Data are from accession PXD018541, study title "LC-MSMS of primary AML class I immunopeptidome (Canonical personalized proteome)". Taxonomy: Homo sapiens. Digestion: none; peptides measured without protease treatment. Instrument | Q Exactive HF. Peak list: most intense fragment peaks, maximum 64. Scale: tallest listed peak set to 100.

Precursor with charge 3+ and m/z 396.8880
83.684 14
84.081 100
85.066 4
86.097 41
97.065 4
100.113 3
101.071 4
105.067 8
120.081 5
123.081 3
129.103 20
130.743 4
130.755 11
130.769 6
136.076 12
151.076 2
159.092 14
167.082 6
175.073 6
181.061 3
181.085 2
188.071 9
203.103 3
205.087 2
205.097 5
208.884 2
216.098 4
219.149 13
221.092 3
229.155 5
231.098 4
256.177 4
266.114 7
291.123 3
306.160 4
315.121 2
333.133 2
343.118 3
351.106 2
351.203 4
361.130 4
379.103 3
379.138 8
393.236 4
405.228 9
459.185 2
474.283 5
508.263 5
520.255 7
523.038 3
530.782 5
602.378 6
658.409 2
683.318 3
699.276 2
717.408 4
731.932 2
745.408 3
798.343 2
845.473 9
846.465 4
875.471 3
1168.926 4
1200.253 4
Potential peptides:
1. KSQQDKRLW, 99%
Modifications: none; Formula: C52H85N17O15; Precursor error: +0.9 ppm; Share of listed intensity explained: 42%; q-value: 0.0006; Measured neutral mass: 1187.642 Da
Fragment matches: 84.081 = Imm-K-NH3, 86.097 = Imm-L/I, 101.071 = Imm-Q, 159.092 = Imm-W, 205.097 = y1, 474.283 = y3, 530.782 = y8++, 602.378 = y4, 717.408 = y5, 845.473 = y6
Probably co-isolated: RVHDYDMRV, 3+, precursor 397.53. Ions: 256.177 = b2, 393.236 = b3, 405.228 = y3, 508.263 = b4, 520.255 = y4, 683.318 = y5, 798.343 = y6